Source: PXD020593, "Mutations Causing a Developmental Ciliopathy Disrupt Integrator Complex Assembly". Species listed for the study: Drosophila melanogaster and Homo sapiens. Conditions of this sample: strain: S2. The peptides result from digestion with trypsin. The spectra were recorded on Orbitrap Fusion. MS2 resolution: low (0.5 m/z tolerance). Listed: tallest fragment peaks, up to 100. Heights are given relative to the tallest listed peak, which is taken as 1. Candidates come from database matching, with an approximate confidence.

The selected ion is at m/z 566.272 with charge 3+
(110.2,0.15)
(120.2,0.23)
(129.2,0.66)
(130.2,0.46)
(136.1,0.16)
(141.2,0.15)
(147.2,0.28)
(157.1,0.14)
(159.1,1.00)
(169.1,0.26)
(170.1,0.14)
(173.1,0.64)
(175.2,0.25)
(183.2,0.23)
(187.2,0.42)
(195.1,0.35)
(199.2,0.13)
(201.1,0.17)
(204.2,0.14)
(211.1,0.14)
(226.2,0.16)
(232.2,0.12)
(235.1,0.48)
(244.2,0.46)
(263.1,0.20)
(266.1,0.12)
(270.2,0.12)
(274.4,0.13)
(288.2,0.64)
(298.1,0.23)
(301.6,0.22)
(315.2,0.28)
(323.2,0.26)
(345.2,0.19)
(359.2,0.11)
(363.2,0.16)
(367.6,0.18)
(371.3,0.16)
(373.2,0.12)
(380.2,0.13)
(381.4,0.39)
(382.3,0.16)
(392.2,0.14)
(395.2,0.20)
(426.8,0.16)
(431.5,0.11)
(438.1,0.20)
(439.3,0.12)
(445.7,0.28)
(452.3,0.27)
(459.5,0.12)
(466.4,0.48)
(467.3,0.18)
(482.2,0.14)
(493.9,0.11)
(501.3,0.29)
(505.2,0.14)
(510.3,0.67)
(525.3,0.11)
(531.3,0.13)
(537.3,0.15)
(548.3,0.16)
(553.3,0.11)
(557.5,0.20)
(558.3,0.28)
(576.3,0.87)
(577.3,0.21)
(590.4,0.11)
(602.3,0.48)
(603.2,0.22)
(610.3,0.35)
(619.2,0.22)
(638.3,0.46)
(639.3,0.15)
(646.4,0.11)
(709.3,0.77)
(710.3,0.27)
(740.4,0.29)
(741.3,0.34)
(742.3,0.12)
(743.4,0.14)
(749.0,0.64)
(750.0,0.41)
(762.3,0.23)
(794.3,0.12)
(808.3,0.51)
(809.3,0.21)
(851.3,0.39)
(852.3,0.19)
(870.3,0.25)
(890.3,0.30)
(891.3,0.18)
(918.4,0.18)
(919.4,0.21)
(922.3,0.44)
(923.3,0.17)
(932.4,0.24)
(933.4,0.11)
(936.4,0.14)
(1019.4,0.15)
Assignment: Q[Deamidated]SEGSSTSKSNDLSIR (prob. 25%); or QSEGSSTSKSN[Deamidated]DLSIR (prob. 15%)
These differ only in where the modification sits.
Peak labels under the best match:
  175.2 y1
  288.2 y2
  1019.4 y9
  510.3 y9++
  741.3 y14++
  157.1 y1-H2O
  270.2 y2-H2O